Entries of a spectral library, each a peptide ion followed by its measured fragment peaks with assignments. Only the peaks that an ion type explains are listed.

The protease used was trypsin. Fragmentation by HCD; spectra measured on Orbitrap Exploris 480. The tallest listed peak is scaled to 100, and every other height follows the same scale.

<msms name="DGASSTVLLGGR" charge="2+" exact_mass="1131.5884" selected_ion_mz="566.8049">
<mass_to_charge>145.062 159.078 173.057 175.121 216.099 244.094 289.163 313.115 331.128 402.247 515.333 614.402 715.449 802.483 889.516</mass_to_charge>
<relInt>12 11 76 9 14 48 44 12 15 36 79 51 61 73 100</relInt>
<assignment>"a2" "int. AS" "b2" "y1" "a3" "b3" "y3" "b4-H2O" "b4" "y4" "y5" "y6" "y7" "y8" "y9"</assignment>
</msms>
Match confidence: 99%

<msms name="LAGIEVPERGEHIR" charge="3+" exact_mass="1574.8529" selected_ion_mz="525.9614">
<mass_to_charge>157.134 158.140 175.120 185.129 242.151 300.156 371.196 425.262 488.759 497.267 546.802 611.324 667.863 687.372 687.870 696.377 723.386 731.896 976.507</mass_to_charge>
<relInt>24 2 9 15 8 4 2 3 4 10 22 36 7 2 4 100 3 61 6</relInt>
<assignment>"a2" "a2 M+1" "y1" "b2" "b3" "int. GIE" "int. AGIE" "y3" "y8-NH3^2" "y8^2" "y9^2" "y5" "y11^2" "y12-H2O^2" "y12-NH3^2" "y12^2" "y13-NH3^2" "y13^2" "y8-NH3"</assignment>
</msms>
Match confidence: 99%

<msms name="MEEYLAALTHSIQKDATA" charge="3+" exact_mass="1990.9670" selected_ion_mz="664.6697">
<mass_to_charge>102.056 104.054 136.077 191.104 233.097 259.096 261.092 265.118 277.158 293.116 390.137 406.201 477.237 485.758 505.265 628.332 633.335 720.399 801.938 802.435 833.438 866.457 970.494 1071.540 1184.635 1326.688</mass_to_charge>
<relInt>19 83 19 15 100 12 81 12 13 17 46 11 13 13 20 12 13 24 17 21 12 30 14 19 17 11</relInt>
<assignment>"E immonium" "M immonium" "Y immonium" "y2" "a2" "int. EE" "b2" "int. EY-CO" "int. YL" "int. EY" "b3" "int. EYL" "y9-NH3^2" "y9^2" "y5" "y12^2" "y6" "y14^2" "y15^2" "y15^2 M+1" "y8" "y16^2" "y9" "y10" "y11" "y13"</assignment>
</msms>
Match confidence: 99%